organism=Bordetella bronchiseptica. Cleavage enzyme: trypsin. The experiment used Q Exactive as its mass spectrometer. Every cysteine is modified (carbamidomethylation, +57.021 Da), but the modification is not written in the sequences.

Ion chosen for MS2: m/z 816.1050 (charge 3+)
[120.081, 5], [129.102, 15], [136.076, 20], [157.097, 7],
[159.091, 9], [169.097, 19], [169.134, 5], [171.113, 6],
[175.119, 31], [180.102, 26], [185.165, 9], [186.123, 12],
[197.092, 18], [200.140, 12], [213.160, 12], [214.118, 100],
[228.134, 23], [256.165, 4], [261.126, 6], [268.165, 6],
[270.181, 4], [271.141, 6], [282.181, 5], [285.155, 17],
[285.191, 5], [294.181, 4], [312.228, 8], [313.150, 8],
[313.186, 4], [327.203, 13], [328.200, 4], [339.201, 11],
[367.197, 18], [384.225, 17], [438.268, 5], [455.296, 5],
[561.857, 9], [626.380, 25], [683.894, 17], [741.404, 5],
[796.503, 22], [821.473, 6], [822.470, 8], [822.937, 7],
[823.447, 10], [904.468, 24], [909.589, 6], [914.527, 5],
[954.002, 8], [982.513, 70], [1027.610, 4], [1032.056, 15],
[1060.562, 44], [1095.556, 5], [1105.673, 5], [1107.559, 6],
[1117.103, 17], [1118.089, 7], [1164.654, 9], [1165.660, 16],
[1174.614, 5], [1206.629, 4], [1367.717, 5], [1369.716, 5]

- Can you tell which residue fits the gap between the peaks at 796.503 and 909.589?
  The match is leucine or isoleucine (L/I): gap 113.086, residue mass 113.084.

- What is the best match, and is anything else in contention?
  1. VNLGVGVYYDDEGRIPLLQAVR [99%]

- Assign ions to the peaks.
  129.10 int. GV-CO, 136.08 Imm-Y, 157.10 int. GV, 171.11 int. LG, 175.12 y1, 186.12 a2, 197.09 b2-NH3, 200.14 int. NL-CO, 214.12 b2, 228.13 int. NL, 256.17 int. VGV, 270.18 int. LGV, 285.16 int. NLG, 313.19 int. LQA, 327.20 b3, 328.20 y3-NH3, 367.20 b4-NH3, 384.23 b4, 455.30 y8^2, 561.86 y10^2, 626.38 y11^2, 683.89 y12^2, 741.40 y13^2, 796.50 y7, 822.94 y14^2, 904.47 y15^2, 909.59 y8, 954.00 y16^2, 982.51 y17^2, 1032.06 y18^2, 1060.56 y19^2, 1105.67 y10-NH3, 1117.10 y20^2

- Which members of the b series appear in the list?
  b2, b3 and b4.